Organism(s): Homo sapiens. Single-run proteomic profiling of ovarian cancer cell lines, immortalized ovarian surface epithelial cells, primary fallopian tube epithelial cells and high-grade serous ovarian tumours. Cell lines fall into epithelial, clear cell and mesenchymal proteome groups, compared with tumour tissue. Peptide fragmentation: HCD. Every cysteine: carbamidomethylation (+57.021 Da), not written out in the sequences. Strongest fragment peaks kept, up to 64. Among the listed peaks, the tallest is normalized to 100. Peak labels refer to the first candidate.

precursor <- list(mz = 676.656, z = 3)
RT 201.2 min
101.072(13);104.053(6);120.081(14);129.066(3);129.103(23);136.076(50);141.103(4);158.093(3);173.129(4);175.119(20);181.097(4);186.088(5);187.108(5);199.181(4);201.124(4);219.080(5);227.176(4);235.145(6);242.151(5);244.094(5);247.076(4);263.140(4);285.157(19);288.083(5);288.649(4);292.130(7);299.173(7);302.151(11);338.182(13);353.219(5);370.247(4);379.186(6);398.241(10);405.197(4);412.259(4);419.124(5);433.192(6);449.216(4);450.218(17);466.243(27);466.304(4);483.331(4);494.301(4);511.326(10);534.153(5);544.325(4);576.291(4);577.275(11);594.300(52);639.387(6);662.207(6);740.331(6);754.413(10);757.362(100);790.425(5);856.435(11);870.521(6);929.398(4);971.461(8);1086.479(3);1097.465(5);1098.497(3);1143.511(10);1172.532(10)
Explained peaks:
- 175.119: y1
- 338.182: y2
- 466.243: y3
- 594.300: y4
- 757.362: y5
- 379.186: y5++
- 856.435: y6
- 971.461: y7
- 1086.479: y8
- 1143.511: y9
- 285.157: b3
- 398.241: b4
- 511.326: b5
- 639.387: b6
- 754.413: b7
- 1172.532: b11
- 158.093: y1-NH3
- 449.216: y3-NH3
- 576.291: y4-H2O
- 577.275: y4-NH3
- 494.301: b5-NH3
- 129.103: a2
- 370.247: a4
- 483.331: a5
- 186.088: int. GQ
- 199.181: int. LL-CO
- 219.080: int. DM-CO
- 227.176: int. LL
- 235.145: int. VY-CO
- 242.151: int. QL
- 244.094: int. QD
- 247.076: int. DM
- 263.140: int. VY
- 288.083: int. GDD
- 292.130: int. YQ
- 299.173: int. GQL
- 412.259: int. GQLL
- 419.124: int. DMGD
- 101.072: imm. Q
- 104.053: imm. M
- 136.076: imm. Y
Sequences that fit:
1) VGQLLQDMGDDVYQQYR (prob. 99%)
PTMs: none | Chemical formula: C87H134N24O30S | Matched intensity: 79% | Backbone bonds with an ion: 14 of 16 | Protein's organism: Homo sapiens | Precursor neutral mass: 2026.946 Da